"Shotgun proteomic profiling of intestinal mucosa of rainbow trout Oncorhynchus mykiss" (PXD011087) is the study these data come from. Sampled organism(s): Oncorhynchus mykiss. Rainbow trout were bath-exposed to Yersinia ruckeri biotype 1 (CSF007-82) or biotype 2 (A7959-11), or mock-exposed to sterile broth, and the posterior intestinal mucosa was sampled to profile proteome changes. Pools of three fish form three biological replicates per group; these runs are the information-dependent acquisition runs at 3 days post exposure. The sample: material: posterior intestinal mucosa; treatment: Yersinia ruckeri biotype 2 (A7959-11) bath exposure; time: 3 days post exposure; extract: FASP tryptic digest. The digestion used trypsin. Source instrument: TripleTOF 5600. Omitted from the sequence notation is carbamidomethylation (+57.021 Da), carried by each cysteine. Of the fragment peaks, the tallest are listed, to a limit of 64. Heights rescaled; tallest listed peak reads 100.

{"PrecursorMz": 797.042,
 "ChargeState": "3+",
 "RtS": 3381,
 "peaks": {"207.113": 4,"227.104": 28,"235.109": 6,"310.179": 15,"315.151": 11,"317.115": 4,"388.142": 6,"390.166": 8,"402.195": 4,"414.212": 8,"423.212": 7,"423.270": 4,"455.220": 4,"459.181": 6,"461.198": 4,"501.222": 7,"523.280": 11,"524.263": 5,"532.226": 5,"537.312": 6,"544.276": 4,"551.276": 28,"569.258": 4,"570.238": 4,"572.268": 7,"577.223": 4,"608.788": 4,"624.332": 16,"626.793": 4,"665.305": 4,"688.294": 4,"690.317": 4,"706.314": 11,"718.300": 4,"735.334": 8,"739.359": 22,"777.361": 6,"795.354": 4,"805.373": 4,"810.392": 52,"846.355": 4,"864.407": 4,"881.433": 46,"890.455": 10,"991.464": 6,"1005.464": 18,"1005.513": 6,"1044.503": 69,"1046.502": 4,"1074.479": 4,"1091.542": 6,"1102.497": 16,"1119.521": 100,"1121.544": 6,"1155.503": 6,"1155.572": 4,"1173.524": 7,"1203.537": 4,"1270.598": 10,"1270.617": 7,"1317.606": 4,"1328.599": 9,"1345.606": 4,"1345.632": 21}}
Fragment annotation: y2 +YK (310.179) | y4 +NI (537.312) | y5 +S (624.332) | y6 +D (739.359) | y7 +A (810.392) | y8 +A (881.433) | y9 +Y (1044.503) | y10 +E (1173.524) | y11 +P (1270.598) | b3 +GAW (315.151) | b4 +V (414.212) | b5 +H (551.276) | b7 +PE (777.361) | b8 +I (890.455) | b9 +D (1005.464) | b10 +N (1119.521) | b11++ +P (608.788) | b12 +E (1345.606) | y8-NH3 (864.407) | y11-H2O++ (626.793) | b10-NH3 (1102.497) | b12-NH3 (1328.599) | a5 (523.280) | int YA-CO (207.113) | int PE (227.104) | int YA (235.109) | int ADSN (388.142) | int PEY (390.166) | int WVH (423.212) | int PEIDN (569.258)
Hits: {"GAWVHPEIDNPEYAADSNIYK": "99%"}
Modifications: none; Theoretical neutral mass: 2388.1022 Da; Cleavages seen: 15 of 20; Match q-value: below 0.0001; Neutral mass: 2388.104 Da